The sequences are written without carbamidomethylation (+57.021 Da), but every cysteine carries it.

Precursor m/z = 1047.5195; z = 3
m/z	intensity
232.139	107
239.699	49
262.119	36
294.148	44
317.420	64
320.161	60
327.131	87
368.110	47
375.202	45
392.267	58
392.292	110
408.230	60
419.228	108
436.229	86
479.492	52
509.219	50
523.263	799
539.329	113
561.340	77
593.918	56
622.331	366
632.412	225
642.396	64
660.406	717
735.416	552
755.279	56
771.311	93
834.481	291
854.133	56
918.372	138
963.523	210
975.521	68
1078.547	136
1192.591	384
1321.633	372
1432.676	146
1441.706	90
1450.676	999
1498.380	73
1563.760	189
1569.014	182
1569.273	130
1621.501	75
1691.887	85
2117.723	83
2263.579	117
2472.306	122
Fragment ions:
| m/z | ion |
|---|---|
| 232.139 | y2 |
| 436.229 | y4 |
| 523.263 | y5 |
| 622.331 | y6 |
| 735.416 | y7 |
| 834.481 | y8 |
| 963.523 | y9 |
| 1078.547 | y10 |
| 1192.591 | y11 |
| 1321.633 | y12 |
| 1450.676 | y13 |
| 1563.760 | y14 |
| 561.340 | b5 |
| 660.406 | b6 |
| 1432.676 | y13-H2O |
| 642.396 | b6-H2O |
| 632.412 | a6 |
| 262.119 | internal NF |
| 320.161 | internal TAF |
| 327.131 | internal PND |
| 375.202 | internal LNF |
| 419.228 | internal TAFV |
Proposed peptides:
* KITAFVPNDGCLNFIEENDEVLVSGFGR: confident
Modifications: only the fixed ones
Formula: C139H214N36O45S
Precursor mass error: +2.6 ppm
Backbone bonds with an ion: 14 of 27
Source protein: Small ribosomal subunit protein uS12 (G4VRC6)
Residues: 82-109
Species: Schistosoma mansoni
Measured neutral mass: 3139.537 Da

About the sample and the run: The biological material was derived from Schistosoma mansoni. Conditions of this sample: material: esophageal fragment; time: adult, 45 days after mouse infection. Cleavage enzyme: trypsin.